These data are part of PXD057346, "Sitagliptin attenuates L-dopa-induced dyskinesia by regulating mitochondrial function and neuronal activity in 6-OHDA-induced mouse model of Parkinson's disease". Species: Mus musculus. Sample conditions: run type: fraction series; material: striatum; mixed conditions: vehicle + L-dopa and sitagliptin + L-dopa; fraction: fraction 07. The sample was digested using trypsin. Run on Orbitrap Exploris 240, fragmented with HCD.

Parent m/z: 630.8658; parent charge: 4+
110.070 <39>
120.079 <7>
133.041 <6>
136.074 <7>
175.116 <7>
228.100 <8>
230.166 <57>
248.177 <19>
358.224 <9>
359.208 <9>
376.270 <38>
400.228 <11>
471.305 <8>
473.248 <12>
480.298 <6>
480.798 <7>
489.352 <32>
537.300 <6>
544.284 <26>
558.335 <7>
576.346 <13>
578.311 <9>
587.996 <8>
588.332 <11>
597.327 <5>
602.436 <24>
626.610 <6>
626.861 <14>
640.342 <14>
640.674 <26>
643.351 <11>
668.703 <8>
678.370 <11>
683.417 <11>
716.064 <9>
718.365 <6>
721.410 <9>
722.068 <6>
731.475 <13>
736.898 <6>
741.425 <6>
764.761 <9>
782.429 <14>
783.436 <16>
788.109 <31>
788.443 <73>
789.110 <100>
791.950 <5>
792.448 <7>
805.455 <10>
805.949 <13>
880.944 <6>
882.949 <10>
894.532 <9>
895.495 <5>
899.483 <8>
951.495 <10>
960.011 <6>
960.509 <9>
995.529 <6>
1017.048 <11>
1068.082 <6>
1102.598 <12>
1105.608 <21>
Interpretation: [TMT6plex]-ENAVRLNEK[TMT6plex]NYELLK[TMT6plex], probability 99%
Mods: a TMT 6/10/11-plex tag on the N-terminus, a TMT 6/10/11-plex tag on K9 and a TMT 6/10/11-plex tag on K15; Chemical formula: C104[13C]12H193N26[15N]3O32; Mass error: -13.4 ppm; Backbone bonds with an ion: 11 of 14; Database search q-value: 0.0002; Organism: Mus musculus; Order taken from the database: L6-E8, K9-N10
Ions assigned: imm(Y) (136.074); intact tag (230.166); b1 (359.208); y1 (376.270); b5^2 (400.228); b2 (473.248); y2 (489.352); b3 (544.284); b8^2 (578.311); b11^3 (597.327); y3 (602.436); precursor-NH3^4 (626.610); precursor-NH3^4 isotope (626.861); b12^3 (640.342); b12^3 isotope (640.674); b4 (643.351); y7^2 (683.417); y14^3 (721.410); y4 (731.475); b5-NH3 (782.429); y5 (894.532); b11^2 (895.495); b12-NH3^2 (951.495); b12^2 (960.011); b12^2 isotope (960.509)